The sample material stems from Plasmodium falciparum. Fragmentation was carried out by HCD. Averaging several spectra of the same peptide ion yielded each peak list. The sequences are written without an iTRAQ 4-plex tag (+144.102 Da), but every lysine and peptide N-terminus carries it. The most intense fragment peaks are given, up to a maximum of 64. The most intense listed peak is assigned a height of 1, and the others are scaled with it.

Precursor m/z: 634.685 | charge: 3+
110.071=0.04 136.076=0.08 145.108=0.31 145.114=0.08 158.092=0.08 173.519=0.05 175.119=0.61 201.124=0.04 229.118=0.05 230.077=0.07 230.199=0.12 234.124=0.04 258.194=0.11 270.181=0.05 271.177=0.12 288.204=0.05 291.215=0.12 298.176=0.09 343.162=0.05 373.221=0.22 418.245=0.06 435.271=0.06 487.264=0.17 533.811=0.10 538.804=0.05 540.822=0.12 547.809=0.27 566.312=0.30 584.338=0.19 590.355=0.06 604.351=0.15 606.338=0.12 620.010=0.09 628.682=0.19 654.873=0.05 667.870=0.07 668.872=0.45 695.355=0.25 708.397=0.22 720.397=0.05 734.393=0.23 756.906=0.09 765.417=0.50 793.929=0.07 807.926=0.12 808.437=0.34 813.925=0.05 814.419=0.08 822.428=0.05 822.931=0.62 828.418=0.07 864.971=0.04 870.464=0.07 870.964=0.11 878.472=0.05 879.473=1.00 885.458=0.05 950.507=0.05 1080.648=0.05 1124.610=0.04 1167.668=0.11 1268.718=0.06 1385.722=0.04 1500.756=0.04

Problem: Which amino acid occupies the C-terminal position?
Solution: That is arginine (R).

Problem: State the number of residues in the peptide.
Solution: 13 amino acid residues.

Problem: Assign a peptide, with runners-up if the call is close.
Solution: IDNFTSKLEMFLR
Posterior probability: 0.99

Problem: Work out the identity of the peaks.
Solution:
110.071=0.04 [none] 136.076=0.08 [none] 145.108=0.31 [tag ion] 145.114=0.08 [none] 158.092=0.08 [y1-NH3] 173.519=0.05 [none] 175.119=0.61 [y1] 201.124=0.04 [none] 229.118=0.05 [none] 230.077=0.07 [internal DN] 230.199=0.12 [a1] 234.124=0.04 [none] 258.194=0.11 [b1] 270.181=0.05 [none] 271.177=0.12 [y2-NH3] 288.204=0.05 [y2] 291.215=0.12 [none] 298.176=0.09 [none] 343.162=0.05 [none] 373.221=0.22 [b2] 418.245=0.06 [y3-NH3] 435.271=0.06 [y3] 487.264=0.17 [b3] 533.811=0.10 [none] 538.804=0.05 [b7-H2O(2+)] 540.822=0.12 [y7(2+)] 547.809=0.27 [b7(2+)] 566.312=0.30 [y4] 584.338=0.19 [y8(2+)] 590.355=0.06 [none] 604.351=0.15 [b8(2+)] 606.338=0.12 [none] 620.010=0.09 [none] 628.682=0.19 [precursor-H2O(3+)] 654.873=0.05 [none] 667.870=0.07 [none] 668.872=0.45 [b9(2+)] 695.355=0.25 [y5] 708.397=0.22 [y10(2+)] 720.397=0.05 [none] 734.393=0.23 [b10(2+)] 756.906=0.09 [y11-NH3(2+)] 765.417=0.50 [y11(2+)] 793.929=0.07 [none] 807.926=0.12 [b11(2+)] 808.437=0.34 [y6] 813.925=0.05 [y12-H2O(2+)] 814.419=0.08 [y12-NH3(2+)] 822.428=0.05 [none] 822.931=0.62 [y12(2+)] 828.418=0.07 [none] 864.971=0.04 [none] 870.464=0.07 [none] 870.964=0.11 [none] 878.472=0.05 [none] 879.473=1.00 [none] 885.458=0.05 [none] 950.507=0.05 [none] 1080.648=0.05 [none] 1124.610=0.04 [none] 1167.668=0.11 [y8] 1268.718=0.06 [y9] 1385.722=0.04 [none] 1500.756=0.04 [none]

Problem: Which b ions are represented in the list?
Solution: b1, b2, b3, b7, b8, b9, b10 and b11.

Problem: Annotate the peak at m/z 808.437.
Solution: The peak at m/z 808.437 comes from y6, that is, the last 6 residues (LEMFLR), charge 1+.